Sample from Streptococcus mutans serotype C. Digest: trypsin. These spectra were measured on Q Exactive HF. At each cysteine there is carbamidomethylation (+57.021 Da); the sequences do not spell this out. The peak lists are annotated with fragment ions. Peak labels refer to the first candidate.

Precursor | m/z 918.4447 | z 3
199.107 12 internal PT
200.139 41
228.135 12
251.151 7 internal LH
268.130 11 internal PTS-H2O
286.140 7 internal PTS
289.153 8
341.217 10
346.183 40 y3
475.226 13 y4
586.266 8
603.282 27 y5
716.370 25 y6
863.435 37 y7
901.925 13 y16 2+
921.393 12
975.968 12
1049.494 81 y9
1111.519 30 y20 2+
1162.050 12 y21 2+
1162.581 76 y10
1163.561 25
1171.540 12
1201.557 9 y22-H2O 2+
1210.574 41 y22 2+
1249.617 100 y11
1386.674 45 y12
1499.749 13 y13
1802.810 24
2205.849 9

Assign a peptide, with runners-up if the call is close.
GIYPTSANFSTDLHSLGQ[Deamidated]FIQEGNR - very strong

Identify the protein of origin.
Glucose-6-phosphate isomerase (pgi, Q9X670), residues 299 to 323.

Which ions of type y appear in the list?
y3, y4, y5, y6, y7, y9, y10, y11, y12, y13, y16, y20, y21 and y22.